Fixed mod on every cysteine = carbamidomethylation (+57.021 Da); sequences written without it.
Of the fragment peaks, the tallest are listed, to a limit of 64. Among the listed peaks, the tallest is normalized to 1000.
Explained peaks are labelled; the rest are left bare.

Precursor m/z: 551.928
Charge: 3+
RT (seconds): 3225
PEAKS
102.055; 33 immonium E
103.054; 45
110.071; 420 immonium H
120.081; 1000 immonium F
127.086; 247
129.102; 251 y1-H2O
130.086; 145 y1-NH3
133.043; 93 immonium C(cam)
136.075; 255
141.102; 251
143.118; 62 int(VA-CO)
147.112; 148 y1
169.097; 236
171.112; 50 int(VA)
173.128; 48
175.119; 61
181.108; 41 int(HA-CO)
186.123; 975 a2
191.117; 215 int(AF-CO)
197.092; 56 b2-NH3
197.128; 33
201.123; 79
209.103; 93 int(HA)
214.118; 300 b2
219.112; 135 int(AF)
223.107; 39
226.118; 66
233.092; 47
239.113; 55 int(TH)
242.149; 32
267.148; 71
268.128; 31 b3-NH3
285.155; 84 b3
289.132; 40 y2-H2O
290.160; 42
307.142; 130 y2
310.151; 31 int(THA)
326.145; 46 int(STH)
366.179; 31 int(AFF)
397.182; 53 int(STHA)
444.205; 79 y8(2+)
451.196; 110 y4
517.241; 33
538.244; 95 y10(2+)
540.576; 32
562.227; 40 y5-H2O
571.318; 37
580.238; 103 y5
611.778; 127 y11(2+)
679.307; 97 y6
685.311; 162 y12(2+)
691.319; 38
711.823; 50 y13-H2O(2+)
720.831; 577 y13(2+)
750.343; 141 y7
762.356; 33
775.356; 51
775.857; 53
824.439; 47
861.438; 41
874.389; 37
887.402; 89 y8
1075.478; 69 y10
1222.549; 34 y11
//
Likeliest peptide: NVAFFSTHAVEGSCK
P(correct): 99%
Mods: only the fixed ones | Elemental formula: C72H108N20O23S | Matched intensity: 76% | Cleavages seen: 11 of 14 | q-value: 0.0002 | Order taken from the database: N1-V2, S6-T7, G12-S13

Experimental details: Organism(s): Brugia malayi. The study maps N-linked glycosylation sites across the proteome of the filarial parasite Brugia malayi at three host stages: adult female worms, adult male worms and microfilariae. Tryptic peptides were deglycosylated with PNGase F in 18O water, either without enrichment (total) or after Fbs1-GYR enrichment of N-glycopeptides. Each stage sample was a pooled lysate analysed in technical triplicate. Recorded for this sample: material: microfilariae; time: microfilariae; treatment: PNGase F deglycosylation in 18O water; extract: total tryptic peptides (no enrichment). The sample was digested using trypsin. Fragmentation by HCD; spectra measured on Q Exactive.